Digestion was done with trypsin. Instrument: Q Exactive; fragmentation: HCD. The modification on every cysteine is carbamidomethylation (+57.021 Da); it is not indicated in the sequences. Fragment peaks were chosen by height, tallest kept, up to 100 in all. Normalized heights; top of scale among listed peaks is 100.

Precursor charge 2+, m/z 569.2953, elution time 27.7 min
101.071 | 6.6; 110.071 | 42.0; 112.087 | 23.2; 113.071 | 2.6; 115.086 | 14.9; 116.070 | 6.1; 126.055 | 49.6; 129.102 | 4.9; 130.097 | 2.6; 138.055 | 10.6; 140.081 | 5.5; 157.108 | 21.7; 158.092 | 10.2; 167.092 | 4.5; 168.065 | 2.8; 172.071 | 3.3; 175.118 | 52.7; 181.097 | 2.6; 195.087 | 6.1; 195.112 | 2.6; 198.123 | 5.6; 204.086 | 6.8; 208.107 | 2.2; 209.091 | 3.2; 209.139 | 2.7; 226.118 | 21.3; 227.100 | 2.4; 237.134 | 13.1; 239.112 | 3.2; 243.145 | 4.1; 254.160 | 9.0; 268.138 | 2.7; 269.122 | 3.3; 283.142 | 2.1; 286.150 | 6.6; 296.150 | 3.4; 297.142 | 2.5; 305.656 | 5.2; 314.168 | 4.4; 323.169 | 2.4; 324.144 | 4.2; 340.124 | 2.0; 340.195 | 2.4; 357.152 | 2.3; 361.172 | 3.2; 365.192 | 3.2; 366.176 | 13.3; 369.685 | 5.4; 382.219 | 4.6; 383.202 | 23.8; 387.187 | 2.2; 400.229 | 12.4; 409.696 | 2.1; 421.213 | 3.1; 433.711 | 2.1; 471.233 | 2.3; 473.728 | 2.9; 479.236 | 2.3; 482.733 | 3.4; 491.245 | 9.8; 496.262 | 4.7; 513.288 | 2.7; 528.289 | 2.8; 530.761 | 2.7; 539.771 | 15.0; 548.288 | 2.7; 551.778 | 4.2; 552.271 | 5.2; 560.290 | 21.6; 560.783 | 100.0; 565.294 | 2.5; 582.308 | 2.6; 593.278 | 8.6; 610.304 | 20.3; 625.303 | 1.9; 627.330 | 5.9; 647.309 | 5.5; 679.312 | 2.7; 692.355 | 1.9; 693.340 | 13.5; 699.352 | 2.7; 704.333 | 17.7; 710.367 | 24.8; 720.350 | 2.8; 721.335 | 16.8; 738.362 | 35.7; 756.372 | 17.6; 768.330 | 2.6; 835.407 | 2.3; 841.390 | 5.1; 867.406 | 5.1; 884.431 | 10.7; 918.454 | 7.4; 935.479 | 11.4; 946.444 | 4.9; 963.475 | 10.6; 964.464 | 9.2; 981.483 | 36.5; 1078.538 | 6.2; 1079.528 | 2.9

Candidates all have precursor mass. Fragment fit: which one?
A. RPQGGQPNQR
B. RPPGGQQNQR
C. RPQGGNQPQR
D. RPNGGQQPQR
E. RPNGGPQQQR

C, i.e. RPQGGNQPQR. Looking at matched b and y ions, we get 11 for A, 7 for B, 17 for C, 13 for D and 7 for E.

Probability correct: 99%
Ion assignments:
  101.071 Q immonium
  112.087 R-NH3 immonium
  157.108 y(1)-H2O
  158.092 y(1)-NH3
  172.071 int GN
  175.118 y(1)
  198.123 int PQ-CO
  226.118 int PQ
  237.134 b(2)-NH3
  254.160 b(2)
  283.142 int PQG
  286.150 y(2)-NH3
  297.142 b(6)-NH3²⁺
  305.656 b(6)²⁺
  357.152 int QGGN
  361.172 b(7)-NH3²⁺
  365.192 b(3)-NH3
  369.685 b(7)²⁺
  382.219 b(3)
  383.202 y(3)-NH3
  400.229 y(3)
  409.696 b(8)-NH3²⁺
  473.728 b(9)-NH3²⁺
  479.236 b(5)-NH3
  482.733 y(9)-NH3²⁺
  491.245 y(9)²⁺
  496.262 b(5)
  528.289 y(4)
  560.290 prec-H2O²⁺
  560.783 prec-NH3²⁺
  582.308 a(6)
  593.278 b(6)-NH3
  610.304 b(6)
  625.303 y(5)-NH3
  699.352 y(6)
  710.367 a(7)
  720.350 b(7)-H2O
  721.335 b(7)-NH3
  738.362 b(7)
  756.372 y(7)
  835.407 b(8)
  867.406 y(8)-NH3
  884.431 y(8)
  935.479 a(9)
  946.444 b(9)-NH3
  963.475 b(9)
  964.464 y(9)-NH3
  981.483 y(9)